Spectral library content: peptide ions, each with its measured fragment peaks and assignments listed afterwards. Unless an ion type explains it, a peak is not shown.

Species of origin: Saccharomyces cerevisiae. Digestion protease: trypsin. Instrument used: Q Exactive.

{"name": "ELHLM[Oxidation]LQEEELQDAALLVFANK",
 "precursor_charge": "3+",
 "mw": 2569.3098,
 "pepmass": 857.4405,
 "peak_list": [[185.128, 6, "int(AL)"], [199.180, 7, "int(LL-CO)"], [213.159, 6, "int(LV)"], [215.138, 21, "a2"], [219.113, 4, "int(FA)"], [225.122, 14, "b2-H2O"], [227.175, 5, "int(LL)"], [233.131, 5, "int(LM[Oxidation]-CO)"], [241.081, 29, "int(EE-H2O)"], [242.149, 31, "int(LQ)"], [243.130, 10, "b2"], [244.091, 28, "int(QD)"], [244.129, 7, "y2-NH3"], [247.143, 6, "b4++"], [256.165, 6, "int(AAL)"], [258.107, 15, "int(QE)"], [259.092, 19, "int(EE)"], [261.128, 9, "int(LM[Oxidation])"], [261.155, 35, "y2"], [315.130, 14, "int(QDA)"], [315.163, 4, "y3-NH3"], [326.242, 4, "int(LLV)"], [332.194, 40, "y3"], [333.154, 5, "int(FAN)"], [357.175, 15, "int(LQD)"], [370.123, 6, "int(EEE-H2O)"], [371.192, 17, "int(LQE)"], [380.191, 13, "b3"], [388.133, 7, "int(EEE)"], [462.234, 6, "y4-NH3"], [479.260, 100, "y4"], [493.278, 8, "b4"], [505.752, 7, "b8++"], [511.271, 6, "int(LHLM[Oxidation])"], [570.275, 14, "b9++"], [578.328, 65, "y5"], [586.327, 5, "y11-H2O++"], [622.297, 6, "b5-H2O"], [634.796, 17, "b10++"], [640.309, 29, "b5"], [691.416, 48, "y6"], [735.385, 6, "b6-H2O"], [753.397, 33, "b6"], [804.496, 44, "y7"], [812.881, 7, "b13++"], [863.430, 17, "b7-H2O"], [875.537, 43, "y8"], [881.451, 42, "b7"], [946.574, 36, "y9"], [992.486, 15, "b8-H2O"], [1010.492, 37, "b8"], [1044.574, 6, "y10-NH3"], [1061.595, 69, "y10"], [1122.525, 6, "b9-NH3"], [1139.539, 52, "b9"], [1172.628, 16, "y11-NH3"], [1189.659, 28, "y11"], [1204.577, 12, "b10-CH4SO"], [1250.576, 19, "b10-H2O"], [1251.561, 13, "b10-NH3"], [1268.577, 80, "b10"], [1302.748, 6, "y12"], [1317.669, 5, "b11-CH4SO"], [1381.660, 27, "b11"]]}
Confidence: 0.99

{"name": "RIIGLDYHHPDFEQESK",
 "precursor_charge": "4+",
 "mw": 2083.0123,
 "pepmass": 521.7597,
 "peak_list": [[147.113, 62, "y1"], [234.143, 26, "y2"], [270.191, 21, "b2"], [383.275, 7, "b3"], [412.300, 7, "a4"], [440.296, 100, "b4"], [553.382, 8, "b5"], [659.342, 7, "b11++"], [668.408, 47, "b6"], [767.353, 32, "y6"], [882.372, 19, "y7"], [899.421, 8, "y15-NH3++"], [968.531, 39, "b8"], [979.430, 52, "y8"]]}
Confidence: 0.99